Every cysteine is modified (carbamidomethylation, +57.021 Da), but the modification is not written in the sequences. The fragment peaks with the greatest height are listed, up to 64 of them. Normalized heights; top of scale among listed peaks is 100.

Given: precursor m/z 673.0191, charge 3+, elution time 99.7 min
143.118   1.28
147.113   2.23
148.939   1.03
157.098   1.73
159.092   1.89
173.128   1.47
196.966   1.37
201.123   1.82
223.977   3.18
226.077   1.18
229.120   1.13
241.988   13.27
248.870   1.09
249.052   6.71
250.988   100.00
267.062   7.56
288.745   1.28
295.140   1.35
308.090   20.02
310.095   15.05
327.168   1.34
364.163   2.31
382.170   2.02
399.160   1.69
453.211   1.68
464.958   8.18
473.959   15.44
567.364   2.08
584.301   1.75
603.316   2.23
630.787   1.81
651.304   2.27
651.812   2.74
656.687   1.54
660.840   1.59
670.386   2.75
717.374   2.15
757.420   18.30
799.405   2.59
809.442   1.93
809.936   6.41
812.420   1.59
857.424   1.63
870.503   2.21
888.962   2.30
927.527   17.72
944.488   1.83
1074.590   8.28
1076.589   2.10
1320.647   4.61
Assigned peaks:
757.420 y7
927.527 y9
1074.590 y10
1320.647 y12
670.386 y6
147.113 y1
603.316 y11++
870.503 y8
717.374 y13++
382.170 b5-H2O
809.442 y15++
584.301 b7
399.160 int(SSSH)
453.211 b6-H2O
812.420 b9
660.840 y12++
327.168 int(PSAA)
Match: SGPSAALLDMFGISSSHIVK
Confidence: near certain
Alternative assignments: none found
Modified residues: none
Monoisotopic mass: 2016.0350 Da
Error: +0.2 ppm
Backbone bonds with an ion: 10 of 19
Protein's organism: Ixodes scapularis
Precursor neutral mass: 2016.035 Da
Residues the ladder does not order: S1-A5, A6-L7, S15-V19

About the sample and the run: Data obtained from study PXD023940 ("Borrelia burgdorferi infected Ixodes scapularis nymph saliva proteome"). Sample conditions: organism: Ixodes scapularis; material: saliva. Digestion was done with trypsin. Spectra were acquired on Q Exactive.